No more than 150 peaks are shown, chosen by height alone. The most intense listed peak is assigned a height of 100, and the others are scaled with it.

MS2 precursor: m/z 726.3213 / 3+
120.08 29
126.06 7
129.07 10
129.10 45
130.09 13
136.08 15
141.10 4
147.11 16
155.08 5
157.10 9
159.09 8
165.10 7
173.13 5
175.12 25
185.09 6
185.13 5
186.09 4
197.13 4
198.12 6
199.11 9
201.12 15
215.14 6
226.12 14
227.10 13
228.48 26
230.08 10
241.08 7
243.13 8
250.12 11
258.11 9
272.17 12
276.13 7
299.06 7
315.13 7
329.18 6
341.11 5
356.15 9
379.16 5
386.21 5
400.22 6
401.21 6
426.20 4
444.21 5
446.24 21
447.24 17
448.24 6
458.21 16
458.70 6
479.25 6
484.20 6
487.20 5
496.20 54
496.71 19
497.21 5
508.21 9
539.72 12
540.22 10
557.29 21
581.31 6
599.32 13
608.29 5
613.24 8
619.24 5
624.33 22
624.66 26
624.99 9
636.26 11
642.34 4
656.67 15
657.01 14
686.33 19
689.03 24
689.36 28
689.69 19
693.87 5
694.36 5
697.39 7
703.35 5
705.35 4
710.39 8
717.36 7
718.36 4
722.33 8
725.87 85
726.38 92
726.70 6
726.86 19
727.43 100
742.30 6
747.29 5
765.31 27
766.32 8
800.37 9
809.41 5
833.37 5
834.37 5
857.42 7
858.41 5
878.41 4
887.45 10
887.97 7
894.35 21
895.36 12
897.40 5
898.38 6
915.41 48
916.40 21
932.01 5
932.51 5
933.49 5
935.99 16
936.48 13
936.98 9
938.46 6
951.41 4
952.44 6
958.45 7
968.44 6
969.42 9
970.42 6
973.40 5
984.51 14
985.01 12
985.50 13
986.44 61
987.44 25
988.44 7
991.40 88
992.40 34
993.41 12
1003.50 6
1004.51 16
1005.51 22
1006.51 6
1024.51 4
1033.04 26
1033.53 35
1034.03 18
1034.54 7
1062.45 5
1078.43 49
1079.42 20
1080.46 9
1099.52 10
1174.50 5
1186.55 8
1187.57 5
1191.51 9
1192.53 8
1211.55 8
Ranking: {"KAEDIENDALSPEEQEECK": "99%"}
Modified residues: none
Chemical formula: C88H141N23O39S
Precursor mass error: -2.6 ppm
Matched intensity: 43%
Bond coverage: 16 of 18
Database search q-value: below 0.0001
Organism: Homo sapiens
Order not fixed by the main ion series: K1-E3
Interpreted peaks:
- y1-18, 129.10
- y1-17, 130.09
- y1, 147.11
- int. SP-28, 157.10
- int. LS-28, 173.13
- int. SP, 185.09
- int. AL, 185.13
- int. PE-28, 199.11
- int. LS, 201.12
- int. IE-28, 215.14
- int. PE, 227.10
- int. ND, 230.08
- int. IE, 243.13
- y2, 250.12
- int. EQ, 258.11
- b3, 329.18
- int. PEE, 356.15
- y3, 379.16
- b4-18, 426.20
- b4, 444.21
- b8^2, 458.21
- b8^2 iso1, 458.70
- int. PEEQ, 484.20
- y8-18^2, 487.20
- y8^2, 496.20
- y8^2 iso1, 496.71
- y8^2 iso2, 497.21
- y4, 508.21
- y9^2, 539.72
- y9^2 iso1, 540.22
- b5, 557.29
- y5-17, 619.24
- y5, 636.26
- b6, 686.33
- y6-18, 747.29
- y6, 765.31
- y6 iso1, 766.32
- b7, 800.37
- y7, 894.35
- b8-18, 897.40
- b8-17, 898.38
- b8, 915.41
- b8 iso1, 916.40
- a9, 958.45
- b9-18, 968.44
- b9-17, 969.42
- b9-17 iso1, 970.42
- y8-18, 973.40
- b9, 986.44
- b9 iso1, 987.44
- y8, 991.40
- y8 iso1, 992.40
- y8 iso2, 993.41
- y9, 1078.43
- b10, 1099.52
- y10-17, 1174.50
- b11, 1186.55
- y10, 1191.51
- y10 iso1, 1192.53

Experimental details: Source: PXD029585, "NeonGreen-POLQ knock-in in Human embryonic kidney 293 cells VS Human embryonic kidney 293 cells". The sample originates from Homo sapiens. Conditions of this sample: strain: HEK-293T; material: nuclear extract; extract: mNeonGreen-Trap immunoprecipitation. Protease used: trypsin. Data were collected with HCD fragmentation on Orbitrap Exploris 480.